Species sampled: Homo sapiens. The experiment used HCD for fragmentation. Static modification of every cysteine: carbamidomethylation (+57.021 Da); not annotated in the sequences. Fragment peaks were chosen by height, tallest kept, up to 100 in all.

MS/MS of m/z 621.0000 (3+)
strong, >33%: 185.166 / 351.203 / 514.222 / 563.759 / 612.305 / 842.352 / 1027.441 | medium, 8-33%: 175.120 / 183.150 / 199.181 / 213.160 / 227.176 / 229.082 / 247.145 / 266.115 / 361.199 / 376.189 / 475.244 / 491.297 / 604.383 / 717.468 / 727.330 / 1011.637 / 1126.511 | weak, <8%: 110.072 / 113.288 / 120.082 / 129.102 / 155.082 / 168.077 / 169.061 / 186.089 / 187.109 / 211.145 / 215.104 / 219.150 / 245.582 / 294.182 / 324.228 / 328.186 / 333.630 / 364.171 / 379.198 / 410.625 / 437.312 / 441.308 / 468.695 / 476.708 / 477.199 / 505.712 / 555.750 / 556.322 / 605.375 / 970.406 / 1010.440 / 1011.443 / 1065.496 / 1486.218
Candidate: QGPILLIVGQDDHNWR
Chance of being right: 99%
Mods: none
Molecular formula: C83H129N25O24
Calculated monoisotopic mass: 1859.9642 Da
Protein match: Peroxisomal succinyl-coenzyme A thioesterase (ACOT4, Q8N9L9)
Position in protein: 315-330
Neutral mass: 1859.978 Da
Stretches of unproven order: Q1-G2, P3-I7
Interpreted peaks:
1027.441: y8
612.305: y4
514.222: y8²⁺
185.166: int(IV-CO)
563.759: y9²⁺
842.352: y6
727.330: y5
183.150: int(PI-CO)
604.383: b6-H2O
1126.511: y9
266.115: b3-NH3
361.199: y2
227.176: int(IL)
475.244: y3
175.120: y1
199.181: int(IL-CO)
213.160: int(IV)
717.468: b7-H2O
491.297: b5-H2O
324.228: int(PIL)
477.199: y7-NH3²⁺
605.375: b6-NH3
379.198: b4-NH3
970.406: y7
505.712: y8-NH3²⁺
168.077: b2-H2O
476.708: y7-H2O²⁺
169.061: b2-NH3
186.089: b2
364.171: y5²⁺
437.312: int(PILL)
211.145: int(PI)
155.082: int(GP)
110.072: imm. H